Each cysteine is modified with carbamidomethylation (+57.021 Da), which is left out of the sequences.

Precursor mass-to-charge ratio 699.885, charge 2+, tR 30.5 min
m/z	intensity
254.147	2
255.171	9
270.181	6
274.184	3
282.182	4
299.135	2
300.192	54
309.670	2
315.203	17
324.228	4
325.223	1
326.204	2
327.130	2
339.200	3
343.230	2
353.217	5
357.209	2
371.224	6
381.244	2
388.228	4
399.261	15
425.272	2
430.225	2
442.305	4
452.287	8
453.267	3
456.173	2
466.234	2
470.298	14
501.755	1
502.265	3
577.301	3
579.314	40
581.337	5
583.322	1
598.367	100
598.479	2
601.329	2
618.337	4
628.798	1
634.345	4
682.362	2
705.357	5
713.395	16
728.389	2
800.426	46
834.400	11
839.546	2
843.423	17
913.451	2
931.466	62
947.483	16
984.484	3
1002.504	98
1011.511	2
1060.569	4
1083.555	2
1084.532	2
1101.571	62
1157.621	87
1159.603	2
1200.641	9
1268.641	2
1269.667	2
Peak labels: y3 +PAK at 315.203, y4 +D at 430.225, y5 +F at 577.301, y6 +Q at 705.357, y7 +E at 834.400, y8 +L at 947.483, y9 +L at 1060.569, y10 +P at 1157.621, y10^2 at 579.314, b3 +IQP at 339.200, b4 +L at 452.287, internal PLL at 324.228
Assignment: IQPLLEQFDPAK
Certainty: almost certain
Formula: C65H103N15O19; Monoisotopic mass: 1397.7555 Da; Share of listed intensity explained: 25%; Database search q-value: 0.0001; Precursor neutral mass: 1397.755 Da
Probable co-eluting peptide: SLVVAMSDPLNVR/2 at m/z 700.88, with b3 at 300.192, y3 at 388.228, b4 at 399.261, b5 at 470.298, y5 at 598.367, y6 at 713.395, y7 at 800.426, y8 at 931.466, y9 at 1002.504, y10 at 1101.571, y11 at 1200.641

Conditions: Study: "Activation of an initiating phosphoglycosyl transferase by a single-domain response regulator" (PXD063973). This one is from Myxococcus xanthus DK 1622. Sample details: strain: DK1622 background; material: cells. The peptides result from digestion with trypsin. The instrument was Orbitrap Exploris 480, and the fragmentation method was HCD.